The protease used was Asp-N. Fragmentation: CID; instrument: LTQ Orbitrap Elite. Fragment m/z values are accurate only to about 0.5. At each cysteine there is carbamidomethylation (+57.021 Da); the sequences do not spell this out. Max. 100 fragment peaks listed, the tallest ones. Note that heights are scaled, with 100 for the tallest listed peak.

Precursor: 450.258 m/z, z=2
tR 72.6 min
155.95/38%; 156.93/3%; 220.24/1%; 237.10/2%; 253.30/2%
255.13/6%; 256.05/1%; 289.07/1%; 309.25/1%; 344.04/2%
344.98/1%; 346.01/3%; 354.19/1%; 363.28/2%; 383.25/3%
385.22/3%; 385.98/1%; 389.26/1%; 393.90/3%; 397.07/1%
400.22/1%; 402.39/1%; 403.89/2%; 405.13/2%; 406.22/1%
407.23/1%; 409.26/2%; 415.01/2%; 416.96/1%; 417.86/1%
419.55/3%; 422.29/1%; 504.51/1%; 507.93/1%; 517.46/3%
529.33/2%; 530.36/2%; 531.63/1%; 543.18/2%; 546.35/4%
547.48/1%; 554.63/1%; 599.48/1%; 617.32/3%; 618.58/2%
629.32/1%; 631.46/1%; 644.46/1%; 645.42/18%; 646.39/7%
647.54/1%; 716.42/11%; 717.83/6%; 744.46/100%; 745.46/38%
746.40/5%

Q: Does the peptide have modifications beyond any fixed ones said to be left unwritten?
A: Yes; acetylation on the N-terminus.

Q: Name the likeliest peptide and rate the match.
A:
1. [+42.0106]-ALRYVVH | 0.99

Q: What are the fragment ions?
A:
  155.95 y1
  255.13 y2
  393.90 y6^2
  383.25 b3
  546.35 b4
  645.42 b5
  744.46 b6
  237.10 y2-H2O
  617.32 a5
  716.42 a6
  547.48 b4 M+1
  646.39 b5 M+1
  745.46 b6 M+1

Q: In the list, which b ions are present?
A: b3, b4, b5 and b6.

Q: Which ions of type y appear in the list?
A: y1, y2 and y6.

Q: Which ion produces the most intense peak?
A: The ion at m/z 744.46 is b6, corresponding to the first 6 residues (ALRYVV), charge 1+.